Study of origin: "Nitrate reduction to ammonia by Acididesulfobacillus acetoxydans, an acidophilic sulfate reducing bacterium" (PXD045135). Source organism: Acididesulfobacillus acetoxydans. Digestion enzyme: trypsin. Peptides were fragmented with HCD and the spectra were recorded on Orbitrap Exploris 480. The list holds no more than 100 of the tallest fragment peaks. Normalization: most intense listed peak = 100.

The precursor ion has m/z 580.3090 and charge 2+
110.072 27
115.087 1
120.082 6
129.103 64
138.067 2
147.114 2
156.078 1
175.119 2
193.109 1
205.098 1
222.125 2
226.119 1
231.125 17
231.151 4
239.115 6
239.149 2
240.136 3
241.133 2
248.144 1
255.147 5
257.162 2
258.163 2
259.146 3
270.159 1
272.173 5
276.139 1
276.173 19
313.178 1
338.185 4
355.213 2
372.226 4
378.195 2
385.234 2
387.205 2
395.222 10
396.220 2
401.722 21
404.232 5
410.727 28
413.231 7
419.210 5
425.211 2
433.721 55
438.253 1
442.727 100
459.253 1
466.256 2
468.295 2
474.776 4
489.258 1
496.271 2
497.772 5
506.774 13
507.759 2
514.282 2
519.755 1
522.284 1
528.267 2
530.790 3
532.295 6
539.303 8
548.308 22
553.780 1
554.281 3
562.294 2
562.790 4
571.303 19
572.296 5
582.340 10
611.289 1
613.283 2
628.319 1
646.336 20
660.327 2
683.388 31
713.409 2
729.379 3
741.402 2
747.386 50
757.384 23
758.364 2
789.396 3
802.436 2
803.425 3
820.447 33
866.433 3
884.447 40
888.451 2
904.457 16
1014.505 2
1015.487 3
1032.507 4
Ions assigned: 175.12 (y1 +R) | 272.17 (y2 +P) | 419.21 (y3 +M[+15.9949]) | 532.30 (y4 +I) | 646.34 (y5 +N) | 747.39 (y6 +T) | 884.45 (y7 +H) | 442.73 (y7++) | 506.77 (y8++ +K) | 276.17 (b2 +FK) | 413.23 (b3 +H) | 514.28 (b4 +T) | 628.32 (b5 +N) | 741.40 (b6 +I) | 888.45 (b7 +M[+15.9949]) | 255.15 (y2-NH3) | 355.21 (y3-CH4SO) | 468.30 (y4-CH4SO) | 582.34 (y5-CH4SO) | 683.39 (y6-CH4SO) | 729.38 (y6-H2O) | 820.45 (y7-CH4SO) | 866.43 (y7-H2O) | 410.73 (y7-CH4SO++) | 433.72 (y7-H2O++) | 474.78 (y8-CH4SO++) | 497.77 (y8-H2O++) | 258.16 (b2-H2O) | 259.15 (b2-NH3) | 395.22 (b3-H2O) | 496.27 (b4-H2O) | 385.23 (a3) | 713.41 (a6) | 548.31 (precursor-CH4SO++) | 571.30 (precursor-H2O++) | 239.12 (HT internal) | 110.07 (immonium H) | 120.08 (immonium F)
Matches:
#1 FKHTNIM[+15.9949]PR - 99%
Molecular formula: C51H82N16O13S; Mass error: +5.7 ppm; Intensity explained: 69%; Bonds covered: 8 of 8; Measured neutral mass: 1158.603 Da; Residues the ladder does not order: none
Looks chimeric with: KQFPSGGSPQK, charge 2, m/z 580.81; its peaks: 147.11 (y1) | 257.16 (b2) | 372.23 (y3) | 404.23 (b3) | 757.38 (y8) | 789.40 (b8) | 904.46 (y9) | 1014.51 (b10)